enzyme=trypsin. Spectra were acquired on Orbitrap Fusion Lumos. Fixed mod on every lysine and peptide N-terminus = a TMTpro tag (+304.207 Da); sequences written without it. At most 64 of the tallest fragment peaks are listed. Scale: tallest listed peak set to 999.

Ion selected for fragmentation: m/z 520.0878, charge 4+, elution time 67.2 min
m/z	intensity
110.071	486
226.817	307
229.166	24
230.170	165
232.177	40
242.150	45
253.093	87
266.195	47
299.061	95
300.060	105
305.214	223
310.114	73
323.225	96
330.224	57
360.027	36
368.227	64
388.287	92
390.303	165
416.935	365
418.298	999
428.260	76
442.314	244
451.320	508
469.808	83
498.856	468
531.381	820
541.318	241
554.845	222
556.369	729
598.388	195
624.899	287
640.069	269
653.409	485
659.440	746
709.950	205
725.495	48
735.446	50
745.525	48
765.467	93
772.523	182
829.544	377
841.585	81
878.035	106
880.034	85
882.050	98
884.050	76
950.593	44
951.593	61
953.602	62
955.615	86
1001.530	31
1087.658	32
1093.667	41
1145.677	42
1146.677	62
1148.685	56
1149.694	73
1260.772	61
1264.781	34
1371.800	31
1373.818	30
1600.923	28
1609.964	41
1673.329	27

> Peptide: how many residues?
Residues: 10.

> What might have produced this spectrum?
#1 LIQLGHDLKK (high)

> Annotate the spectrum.
110.071: immonium H
242.150: int(IQ)
253.093: int(HD)
305.214: intact tag
310.114: int(GHD)
390.303: a1
416.935: y5+++
418.298: b1
442.314: y2++
451.320: y1
498.856: y3++
531.381: b2
541.318: b7++
556.369: y4++
624.899: y5++
653.409: y6++
659.440: b3
709.950: y7++
765.467: y8-NH3++
772.523: b4
829.544: b5

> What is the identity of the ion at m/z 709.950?
Peak at m/z 709.950, assigned y7++: the last 7 residues (LGHDLKK), charge 2+.

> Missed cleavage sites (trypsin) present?
Yes: after K9 (1 in all).

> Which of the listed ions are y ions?
y1, y2, y3, y4, y5, y6 and y7.

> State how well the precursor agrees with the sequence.
Since the calculated m/z is 520.0883, the error works out to -1.0 ppm.